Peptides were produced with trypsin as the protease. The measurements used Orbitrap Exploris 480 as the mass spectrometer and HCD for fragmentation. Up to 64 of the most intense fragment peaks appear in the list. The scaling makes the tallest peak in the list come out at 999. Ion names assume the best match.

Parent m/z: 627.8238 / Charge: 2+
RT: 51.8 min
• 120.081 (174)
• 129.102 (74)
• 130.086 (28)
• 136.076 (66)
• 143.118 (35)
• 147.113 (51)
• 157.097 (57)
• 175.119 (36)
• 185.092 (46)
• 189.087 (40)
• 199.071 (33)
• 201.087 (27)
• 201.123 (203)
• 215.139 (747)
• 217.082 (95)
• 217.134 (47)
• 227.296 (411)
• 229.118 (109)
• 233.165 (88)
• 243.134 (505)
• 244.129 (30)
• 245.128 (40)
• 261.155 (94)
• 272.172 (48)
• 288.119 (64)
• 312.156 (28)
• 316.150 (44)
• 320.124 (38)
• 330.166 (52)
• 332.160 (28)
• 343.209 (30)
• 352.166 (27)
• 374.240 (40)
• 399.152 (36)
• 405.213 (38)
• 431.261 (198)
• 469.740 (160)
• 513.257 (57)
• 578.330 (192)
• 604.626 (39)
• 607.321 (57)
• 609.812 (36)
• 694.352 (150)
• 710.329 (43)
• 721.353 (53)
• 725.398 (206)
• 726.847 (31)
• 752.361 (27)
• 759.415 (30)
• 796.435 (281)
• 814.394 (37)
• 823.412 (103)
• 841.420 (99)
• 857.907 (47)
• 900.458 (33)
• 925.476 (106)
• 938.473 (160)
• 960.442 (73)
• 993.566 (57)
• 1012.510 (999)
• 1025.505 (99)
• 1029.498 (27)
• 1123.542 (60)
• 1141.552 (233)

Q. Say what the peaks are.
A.
y1	147.113
y2	261.155
y3	374.240
y4	431.261
y5	578.330
y6	725.398
y7	796.435
y8	925.476
y9	1012.510
y10	1141.552
b2	243.134
b3	330.166
y1-H2O	129.102
y1-NH3	130.086
y2-NH3	244.129
y10-H2O	1123.542
b3-H2O	312.156
a2	215.139
int ES-CO	189.087
int ES-H2O	199.071
int EA	201.087
int ES	217.082
int SEA	288.119
int FFG	352.166
F immonium	120.081

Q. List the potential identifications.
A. IESEAFFGLNK (0.99)
Probable co-eluting peptide: DISPFSYTAPR, 2+, precursor 627.31. Ions: y1 175.119, b2 229.118, y2 272.172, b3 316.150, y3 343.209, y5 607.321, y6 694.352, y7 841.420, y8 938.473, y9 1025.505